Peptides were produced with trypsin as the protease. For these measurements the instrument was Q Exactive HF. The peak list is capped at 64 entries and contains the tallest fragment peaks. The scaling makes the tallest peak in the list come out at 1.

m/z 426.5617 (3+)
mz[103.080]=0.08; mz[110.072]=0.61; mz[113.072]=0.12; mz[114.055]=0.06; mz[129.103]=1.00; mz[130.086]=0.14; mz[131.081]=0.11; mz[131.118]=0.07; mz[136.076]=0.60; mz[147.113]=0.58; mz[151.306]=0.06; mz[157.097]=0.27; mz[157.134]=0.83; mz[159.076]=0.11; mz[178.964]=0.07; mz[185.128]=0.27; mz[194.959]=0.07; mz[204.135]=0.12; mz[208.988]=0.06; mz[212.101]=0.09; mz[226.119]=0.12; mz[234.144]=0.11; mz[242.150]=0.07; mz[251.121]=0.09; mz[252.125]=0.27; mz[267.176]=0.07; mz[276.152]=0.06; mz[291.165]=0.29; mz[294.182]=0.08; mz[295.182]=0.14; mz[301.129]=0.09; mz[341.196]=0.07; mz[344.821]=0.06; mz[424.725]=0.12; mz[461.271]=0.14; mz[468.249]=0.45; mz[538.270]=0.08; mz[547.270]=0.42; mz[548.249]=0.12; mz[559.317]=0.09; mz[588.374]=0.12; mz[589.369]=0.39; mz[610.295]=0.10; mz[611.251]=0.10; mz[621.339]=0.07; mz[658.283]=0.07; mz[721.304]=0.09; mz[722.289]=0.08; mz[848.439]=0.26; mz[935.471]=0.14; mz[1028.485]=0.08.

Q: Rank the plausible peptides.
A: LAGTSGSDKGLSGK
Estimated probability: 99%

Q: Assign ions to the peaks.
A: y1 147.113, y2 204.135, y3 291.165, y5 461.271, y6 589.369, y6(2+) 295.182, y9 848.439, y9(2+) 424.725, y10 935.471, y10(2+) 468.249, y12(2+) 547.270, b2 185.128, b3 242.150, y1-18 129.103, y1-17 130.086, y12-18(2+) 538.270, a2 157.134, int. GT-28 131.081, int. GT 159.076

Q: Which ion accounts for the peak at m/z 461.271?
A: What appears at m/z 461.271 is y5, namely the last 5 residues (GLSGK), charge 1+.

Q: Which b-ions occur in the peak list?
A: b2 and b3.

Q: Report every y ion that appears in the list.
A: y1, y2, y3, y5, y6, y9, y10 and y12.

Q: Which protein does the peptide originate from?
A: Thymocyte nuclear protein 1 (THYN1, Q9P016), residues 8 to 21.